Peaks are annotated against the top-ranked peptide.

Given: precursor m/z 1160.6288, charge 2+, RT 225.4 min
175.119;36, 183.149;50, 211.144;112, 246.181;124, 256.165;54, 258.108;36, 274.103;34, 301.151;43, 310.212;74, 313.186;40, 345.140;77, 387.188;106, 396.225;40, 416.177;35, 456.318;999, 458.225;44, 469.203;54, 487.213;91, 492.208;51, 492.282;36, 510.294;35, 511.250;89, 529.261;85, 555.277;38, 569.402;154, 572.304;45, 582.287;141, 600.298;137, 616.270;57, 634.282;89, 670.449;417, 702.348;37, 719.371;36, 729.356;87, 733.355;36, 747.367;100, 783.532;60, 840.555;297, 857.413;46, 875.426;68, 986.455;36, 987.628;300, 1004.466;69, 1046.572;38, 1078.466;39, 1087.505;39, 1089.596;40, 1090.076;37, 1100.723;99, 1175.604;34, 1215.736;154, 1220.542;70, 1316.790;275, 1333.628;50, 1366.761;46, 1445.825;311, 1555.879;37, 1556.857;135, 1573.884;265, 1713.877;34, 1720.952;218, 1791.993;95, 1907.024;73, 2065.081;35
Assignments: 183.149 (int LP-CO); 211.144 (int LP); 246.181 (y2); 256.165 (b3); 258.108 (int QE); 274.103 (int GTD); 310.212 (int PIV); 313.186 (b4); 345.140 (int GTDA); 387.188 (int IGTD); 396.225 (b5-H2O); 456.318 (y4); 511.250 (b6-H2O); 529.261 (b6); 569.402 (y5); 572.304 (a7); 582.287 (b7-H2O); 600.298 (b7); 670.449 (y6); 719.371 (a8); 729.356 (b8-H2O); 747.367 (b8); 783.532 (y7); 840.555 (y8); 857.413 (b9-H2O); 875.426 (b9); 986.455 (b10-H2O); 987.628 (y9); 1004.466 (b10); 1087.505 (b11-H2O); 1089.596 (y20++); 1215.736 (y11); 1220.542 (b12); 1316.790 (y12); 1333.628 (b13); 1445.825 (y13); 1555.879 (y14-H2O); 1556.857 (y14-NH3); 1573.884 (y14); 1720.952 (y15); 1791.993 (y16); 1907.024 (y17); 2065.081 (y19)
Sequences that fit:
#1 AAIGTDAFQETDIFGITLPIVK | 99%
PTMs: none
Monoisotopic mass: 2319.2362 Da
Precursor error: +2.9 ppm
Intensity explained: 85%
Backbone bonds with an ion: 18 of 21
Order not fixed by the main ion series: P19-I20, V21-K22

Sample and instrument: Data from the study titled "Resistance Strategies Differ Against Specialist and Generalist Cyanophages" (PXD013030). Experimental condition: organism: Synechococcus; treatment: cyanophage infection. Proteolytic enzyme: trypsin. These are HCD spectra acquired on Q Exactive.